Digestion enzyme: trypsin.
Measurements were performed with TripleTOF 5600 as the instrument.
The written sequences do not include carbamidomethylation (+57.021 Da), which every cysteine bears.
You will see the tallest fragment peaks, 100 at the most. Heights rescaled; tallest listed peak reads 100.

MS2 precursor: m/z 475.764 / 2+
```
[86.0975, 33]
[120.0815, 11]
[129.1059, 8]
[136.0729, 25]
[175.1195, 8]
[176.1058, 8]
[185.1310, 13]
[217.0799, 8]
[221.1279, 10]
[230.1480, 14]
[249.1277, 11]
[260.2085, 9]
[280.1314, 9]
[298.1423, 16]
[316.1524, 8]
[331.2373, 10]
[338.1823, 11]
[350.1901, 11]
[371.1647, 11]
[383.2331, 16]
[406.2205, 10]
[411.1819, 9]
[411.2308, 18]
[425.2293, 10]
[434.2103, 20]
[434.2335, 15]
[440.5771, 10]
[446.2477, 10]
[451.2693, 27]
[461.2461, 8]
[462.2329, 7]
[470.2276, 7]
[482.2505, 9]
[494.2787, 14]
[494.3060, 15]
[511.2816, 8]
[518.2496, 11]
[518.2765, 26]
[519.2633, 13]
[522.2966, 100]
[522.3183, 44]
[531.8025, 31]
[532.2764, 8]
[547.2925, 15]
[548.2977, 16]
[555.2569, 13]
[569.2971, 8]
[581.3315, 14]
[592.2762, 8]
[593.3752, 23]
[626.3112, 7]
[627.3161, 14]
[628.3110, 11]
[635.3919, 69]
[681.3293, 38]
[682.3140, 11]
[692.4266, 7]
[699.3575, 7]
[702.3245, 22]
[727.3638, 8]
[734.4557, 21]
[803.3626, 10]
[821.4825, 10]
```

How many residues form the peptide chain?
8 amino acid residues.

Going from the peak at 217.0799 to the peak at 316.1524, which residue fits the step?
The distance between the peaks is 99.0725, which fits the residue mass of valine (V), 99.0684.

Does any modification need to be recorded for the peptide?
No modifications to list.

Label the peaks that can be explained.
175.1195 [y1+ +R]; 338.1823 [y2+ +Y]; 451.2693 [y3+ +L]; 522.2966 [y4+ +A]; 635.3919 [y5+ +I]; 734.4557 [y6+ +V]; 821.4825 [y7+ +S]; 217.0799 [b2+ +ES]; 316.1524 [b3+ +V]; 434.2335 [y3-NH3+]; 298.1423 [b3-H2O+]; 411.2308 [b4-H2O+]; 86.0975 [imm L/I]; 136.0729 [imm Y]

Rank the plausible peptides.
1) ESVIALYR (0.99)